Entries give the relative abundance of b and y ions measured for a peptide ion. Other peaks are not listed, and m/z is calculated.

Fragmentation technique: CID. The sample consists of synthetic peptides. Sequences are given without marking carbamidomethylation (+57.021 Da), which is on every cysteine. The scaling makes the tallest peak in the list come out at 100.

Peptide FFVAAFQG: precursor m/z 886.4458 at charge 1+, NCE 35
351.166;3 <y3>,
394.213;1 <b3>,
422.203;2 <y4>,
465.250;4 <b4>,
493.241;6 <y5>,
536.287;25 <b5>,
592.309;7 <y6>,
683.355;73 <b6>,
739.377;2 <y7>,
811.414;100 <b7>

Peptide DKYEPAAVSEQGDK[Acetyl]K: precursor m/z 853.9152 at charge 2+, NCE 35
317.218;16 <y2>,
407.193;5 <b3>,
489.267;3 <y4>,
536.235;17 <b4>,
586.301;4 <y11^2>,
617.325;4 <y5>,
633.288;1 <b5>,
704.325;5 <b6>,
732.354;2 <y13^2>,
746.368;4 <y6>,
775.362;8 <b7>,
780.862;1 <b14^2>,
796.402;24 <y14^2>,
833.400;34 <y7>,
874.430;14 <b8>,
932.468;15 <y8>,
961.463;2 <b9>,
1003.505;11 <y9>,
1074.543;4 <y10>,
1090.505;4 <b10>,
1171.595;100 <y11>,
1218.564;4 <b11>,
1275.585;2 <b12>,
1300.638;15 <y12>,
1390.612;26 <b13>,
1463.701;12 <y13>,
1560.718;3 <b14>

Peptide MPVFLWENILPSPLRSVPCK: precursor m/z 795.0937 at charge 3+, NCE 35
307.143;1 <y2>,
328.169;14 <b3>,
404.196;15 <y3>,
430.245;2 <y7^2>,
475.237;6 <b4>,
478.771;6 <y8^2>,
522.287;4 <y9^2>,
570.813;72 <y10^2>,
588.321;13 <b5>,
590.297;2 <y5>,
627.355;24 <y11^2>,
683.897;4 <y12^2>,
740.919;21 <y13^2>,
746.398;3 <y6>,
774.401;8 <b6>,
805.440;14 <y14^2>,
898.480;100 <y15^2>,
903.443;5 <b7>,
955.022;58 <y16^2>,
956.535;26 <y8>,
990.542;4 <b17^2>,
1017.486;7 <b8>,
1028.556;87 <y17^2>,
1043.567;2 <y9>,
1078.090;39 <y18^2>,
1126.617;32 <y19^2>,
1130.570;10 <b9>,
1140.619;34 <y10>,
1243.654;10 <b10>,
1253.703;3 <y11>

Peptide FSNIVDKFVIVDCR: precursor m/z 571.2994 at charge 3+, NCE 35
175.119;1 <y1>,
235.108;6 <b2>,
275.126;5 <y4^2>,
331.668;22 <y5^2>,
335.150;24 <y2>,
349.151;2 <b3>,
381.202;8 <y6^2>,
402.716;1 <b7^2>,
450.177;58 <y3>,
454.737;4 <y7^2>,
462.235;9 <b4>,
476.250;8 <b8^2>,
518.784;4 <y8^2>,
525.785;28 <b9^2>,
549.245;100 <y4>,
561.303;2 <b5>,
576.298;2 <y9^2>,
582.327;14 <b10^2>,
625.832;2 <y10^2>,
631.861;28 <b11^2>,
662.329;93 <y5>,
676.330;1 <b6>,
689.374;9 <b12^2>,
739.395;28 <y12^2>,
761.397;11 <y6>,
769.390;2 <b13^2>,
782.911;9 <y13^2>,
804.425;7 <b7>,
908.466;2 <y7>,
951.493;12 <b8>,
1050.562;23 <b9>,
1163.646;4 <b10>

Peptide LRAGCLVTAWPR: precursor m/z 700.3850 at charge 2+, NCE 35
270.192;25 <b2>,
272.172;42 <y2>,
341.230;17 <b3>,
398.251;17 <b4>,
436.245;67 <b8^2>,
458.251;50 <y3>,
529.288;83 <y4>,
530.274;58 <y9^2>,
558.282;17 <b5>,
564.803;8 <b10^2>,
613.329;33 <b11^2>,
630.336;83 <y5>,
643.843;50 <y11^2>,
671.366;50 <b6>,
729.404;50 <y6>,
770.434;25 <b7>,
842.488;33 <y7>,
871.482;42 <b8>,
942.519;75 <b9>,
1002.519;25 <y8>,
1059.540;33 <y9>,
1128.598;92 <b10>,
1130.578;100 <y10>,
1225.651;50 <b11>

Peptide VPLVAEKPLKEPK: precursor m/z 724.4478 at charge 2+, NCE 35
244.166;29 <y2>,
310.213;22 <b3>,
356.224;4 <y6^2>,
373.208;4 <y3>,
409.281;14 <b4>,
480.318;10 <b5>,
501.303;5 <y4>,
520.311;5 <y9^2>,
538.347;2 <b10^2>,
569.845;21 <y10^2>,
602.869;13 <b11^2>,
609.361;22 <b6>,
614.387;2 <y5>,
626.387;12 <y11^2>,
651.395;13 <b12^2>,
674.914;100 <y12^2>,
711.440;50 <y6>,
737.456;19 <b7>,
834.508;2 <b8>,
839.535;30 <y7>,
947.592;6 <b9>,
968.578;29 <y8>,
1039.615;61 <y9>,
1075.687;19 <b10>,
1138.683;18 <y10>,
1204.730;60 <b11>,
1251.767;12 <y11>

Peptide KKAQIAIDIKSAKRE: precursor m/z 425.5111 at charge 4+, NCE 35
129.102;9 <b2^2>,
148.060;6 <y1>,
197.447;2 <y5^3>,
240.145;2 <y6^3>,
257.197;1 <b2>,
277.840;2 <y7^3>,
285.192;4 <b5^2>,
290.180;13 <b8^3>,
295.666;12 <y5^2>,
304.162;5 <y2>,
316.182;4 <y8^3>,
320.711;12 <b6^2>,
327.875;1 <b9^3>,
328.234;5 <b3>,
353.877;15 <y9^3>,
359.714;7 <y6^2>,
370.573;7 <b10^3>,
377.253;20 <b7^2>,
399.584;7 <b11^3>,
415.250;9 <y11^3>,
416.256;100 <y7^2>,
432.257;4 <y3>,
434.766;23 <b8^2>,
456.293;4 <b4>,
457.937;2 <y12^3>,
465.961;4 <b13^3>,
473.769;40 <y8^2>,
481.616;5 <y13^3>,
491.308;5 <b9^2>,
503.294;6 <y4>,
517.995;12 <b14^3>,
524.314;29 <y14^3>,
530.311;76 <y9^2>,
555.356;11 <b10^2>,
565.830;48 <y10^2>,
569.377;4 <b5>,
590.326;20 <y5>,
598.872;5 <b11^2>,
622.372;7 <y11^2>,
640.414;4 <b6>,
718.421;1 <y6>,
721.920;1 <y13^2>

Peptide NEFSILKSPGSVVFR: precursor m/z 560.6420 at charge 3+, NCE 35
244.093;17 <b2>,
322.187;3 <y2>,
381.219;31 <y7^2>,
391.161;20 <b3>,
416.732;4 <b7^2>,
421.256;14 <y3>,
424.735;13 <y8^2>,
460.248;10 <b8^2>,
478.193;6 <b4>,
488.782;14 <y9^2>,
508.774;2 <b9^2>,
520.324;5 <y4>,
537.285;4 <b10^2>,
545.324;34 <y10^2>,
580.801;2 <b11^2>,
591.277;3 <b5>,
601.866;24 <y11^2>,
607.356;4 <y5>,
630.335;5 <b12^2>,
645.382;52 <y12^2>,
664.378;8 <y6>,
704.361;7 <b6>,
718.917;100 <y13^2>,
761.430;10 <y7>,
783.438;3 <y14^2>,
832.456;4 <b7>,
848.462;8 <y8>,
919.488;10 <b8>

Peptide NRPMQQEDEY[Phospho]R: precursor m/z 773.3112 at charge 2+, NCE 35
271.151;20 <b2>,
314.155;1 <b5^2>,
418.149;58 <y2>,
499.245;6 <b4>,
500.219;2 <b8^2>,
547.191;64 <y3>,
564.741;1 <b9^2>,
589.713;11 <y8^2>,
627.303;22 <b5>,
638.239;11 <y9^2>,
662.218;16 <y4>,
686.255;3 <b10^2>,
716.290;57 <y10^2>,
755.362;70 <b6>,
884.404;24 <b7>,
919.319;1 <y6>,
999.431;100 <b8>,
1047.378;1 <y7>,
1128.474;63 <b9>,
1178.418;4 <y8>,
1275.471;90 <y9>,
1371.504;6 <b10>

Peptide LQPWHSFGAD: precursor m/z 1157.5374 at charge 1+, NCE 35
496.204;1 <y5>,
633.263;18 <y6>,
662.341;12 <b5>,
749.373;12 <b6>,
819.342;2 <y7>,
896.441;19 <b7>,
916.395;100 <y8>,
953.463;8 <b8>,
1024.500;39 <b9>